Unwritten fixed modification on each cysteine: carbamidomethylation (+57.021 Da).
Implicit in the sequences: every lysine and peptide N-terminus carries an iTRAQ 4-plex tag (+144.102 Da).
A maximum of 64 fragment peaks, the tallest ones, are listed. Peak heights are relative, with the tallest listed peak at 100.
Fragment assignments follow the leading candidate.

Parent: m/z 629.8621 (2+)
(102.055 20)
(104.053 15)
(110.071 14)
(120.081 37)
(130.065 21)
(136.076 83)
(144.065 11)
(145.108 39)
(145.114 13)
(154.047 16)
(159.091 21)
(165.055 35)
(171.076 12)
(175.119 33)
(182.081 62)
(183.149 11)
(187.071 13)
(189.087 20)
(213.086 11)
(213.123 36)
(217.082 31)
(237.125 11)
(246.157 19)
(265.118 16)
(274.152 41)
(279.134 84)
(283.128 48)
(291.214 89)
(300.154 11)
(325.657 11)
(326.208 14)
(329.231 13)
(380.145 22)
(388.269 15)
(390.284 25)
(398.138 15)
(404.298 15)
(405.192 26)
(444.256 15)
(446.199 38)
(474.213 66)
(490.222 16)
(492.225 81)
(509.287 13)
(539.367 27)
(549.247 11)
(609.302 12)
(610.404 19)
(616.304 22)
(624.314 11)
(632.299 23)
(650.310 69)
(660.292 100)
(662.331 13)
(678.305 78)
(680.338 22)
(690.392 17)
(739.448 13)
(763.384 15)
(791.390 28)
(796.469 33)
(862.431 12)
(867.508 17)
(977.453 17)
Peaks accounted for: y1 +Y 182.081 | y2 +P 279.134 | b2 +IA 329.231 | b4 +PL 539.367 | b5 +A 610.404 | b6 +E 739.448 | b7 +G 796.469 | b8 +A 867.508 | imm E 102.055 | imm Y 136.076 | tag ion 145.108
Proposed peptides: {"IAPLAEGALPY": "99%"}
Modified residues: only the fixed ones | Molecular formula: C57[13C]3H95N12[15N]O16 | Theoretical neutral mass: 1257.7091 Da | Explained intensity: 23% | Neutral mass: 1257.710 Da

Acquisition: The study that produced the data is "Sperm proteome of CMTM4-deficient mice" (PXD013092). The sample analysed here came from Mus musculus. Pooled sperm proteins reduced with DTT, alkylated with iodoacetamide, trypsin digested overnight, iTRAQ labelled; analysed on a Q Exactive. Digestion of the proteins employed trypsin. Spectrometer: Q Exactive.